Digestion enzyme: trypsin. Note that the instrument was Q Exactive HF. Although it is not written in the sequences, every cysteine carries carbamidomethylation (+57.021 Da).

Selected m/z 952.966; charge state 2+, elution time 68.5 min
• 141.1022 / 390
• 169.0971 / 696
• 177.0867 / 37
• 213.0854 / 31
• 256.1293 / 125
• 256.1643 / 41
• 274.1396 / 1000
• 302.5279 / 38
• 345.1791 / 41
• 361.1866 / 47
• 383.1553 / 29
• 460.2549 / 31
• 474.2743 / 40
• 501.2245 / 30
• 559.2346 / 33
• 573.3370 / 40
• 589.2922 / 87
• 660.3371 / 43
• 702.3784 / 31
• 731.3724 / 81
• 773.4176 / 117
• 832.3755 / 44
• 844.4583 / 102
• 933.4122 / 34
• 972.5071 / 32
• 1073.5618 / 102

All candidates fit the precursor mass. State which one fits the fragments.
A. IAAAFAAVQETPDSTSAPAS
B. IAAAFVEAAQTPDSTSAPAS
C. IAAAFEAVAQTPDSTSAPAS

Result: B, IAAAFVEAAQTPDSTSAPAS.

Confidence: 99%
Annotation: 177.09 [y2 +AS] | 274.14 [y3 +P] | 345.18 [y4 +A] | 832.38 [y9] | 933.41 [y10 +T] | 256.16 [b3 +IAA] | 474.27 [b5 +AF] | 573.34 [b6 +V] | 702.38 [b7 +E] | 773.42 [b8 +A] | 844.46 [b9 +A] | 972.51 [b10 +Q] | 1073.56 [b11 +T] | 256.13 [y3-H2O] | 141.10 [internal AP-CO] | 169.10 [internal AP] | 213.09 [internal PD] | 361.19 [internal AAAF] | 559.23 [internal PDSTSA]